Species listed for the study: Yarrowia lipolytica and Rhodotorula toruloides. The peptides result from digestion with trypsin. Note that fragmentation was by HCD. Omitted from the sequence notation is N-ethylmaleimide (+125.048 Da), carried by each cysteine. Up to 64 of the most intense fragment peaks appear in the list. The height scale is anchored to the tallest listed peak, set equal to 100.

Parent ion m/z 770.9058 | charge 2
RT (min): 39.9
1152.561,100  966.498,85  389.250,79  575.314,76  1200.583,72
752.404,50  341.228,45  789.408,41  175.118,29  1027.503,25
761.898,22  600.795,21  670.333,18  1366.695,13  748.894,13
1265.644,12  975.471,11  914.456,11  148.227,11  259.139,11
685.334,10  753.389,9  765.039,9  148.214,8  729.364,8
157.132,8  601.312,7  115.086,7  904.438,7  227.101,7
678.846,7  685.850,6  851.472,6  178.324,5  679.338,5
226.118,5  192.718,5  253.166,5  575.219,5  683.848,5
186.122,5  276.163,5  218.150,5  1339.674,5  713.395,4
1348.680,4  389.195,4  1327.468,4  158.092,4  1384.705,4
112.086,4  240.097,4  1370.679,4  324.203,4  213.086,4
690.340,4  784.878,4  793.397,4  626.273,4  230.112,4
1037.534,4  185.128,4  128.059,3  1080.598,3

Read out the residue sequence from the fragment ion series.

The precursor's neutral mass is 1539.797 Da, given m/z 770.9058 and charge 2+.

From a start of water plus a proton (19.018), the y ions read from the C-terminal end:
y1 175.118: +156.100 = R
y2 276.163: +101.045 = T
y3 389.250: +113.087 = L/I
y? 575.314: +186.064 = a gap that may be W, or A + D, or E + G (this step gives no order)
y? 690.340: +115.026 = D
y? 789.408: +99.068 = V
y? 904.438: +115.030 = D
y? 975.471: +71.033 = A
y? 1200.583: +225.112 = a gap that may be P + Q (this step gives no order)
From the last y ion to the whole peptide (MH+): 340.22 = residues not identified by this step

b ladder from the N-terminus, baseline proton = 1.007:
b2 185.128: +184.121 = a gap that may be A + L/I (this step gives no order)
b3 341.228: +156.100 = R
b? 752.404: +411.176 = residues not identified by this step
b? 851.472: +99.068 = V
b? 966.498: +115.026 = D
b? 1037.534: +71.036 = A
b? 1152.561: +115.027 = D
b? 1265.644: +113.083 = L/I
b? 1366.695: +101.051 = T
End of the b ladder to MH+ - H2O: 156.10 = R

Putting the steps together: {184.121}R{225.112}ADVDADLTR. This is not a full sequence. Each L may be isoleucine.

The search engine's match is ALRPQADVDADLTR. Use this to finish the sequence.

The gap of 184.121 is AL, calculated 184.121.
The gap of 225.112 is PQ, calculated 225.111.
Peptide mass: 1539.801 Da (calculated).

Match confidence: very strong
Assignments: Imm-R-NH3 = 112.086, a2 = 157.132, y1-NH3 = 158.092, y1 = 175.118, b2 = 185.128, PQ internal = 226.118, y2-NH3 = 259.139, y2 = 276.163, b3-NH3 = 324.203, b3 = 341.228, y3 = 389.250, y5 = 575.314, y11^2 = 600.795, PQADVD internal = 626.273, y12-NH3^2 = 670.333, y12^2 = 678.846, b13^2 = 683.848, y6 = 690.340, b7 = 752.404, parent-H2O^2 = 761.898, y7 = 789.408, b8 = 851.472, y8 = 904.438, b9 = 966.498, y9 = 975.471, b10 = 1037.534, b11 = 1152.561, y11 = 1200.583, b12 = 1265.644, b13-H2O = 1348.680, b13 = 1366.695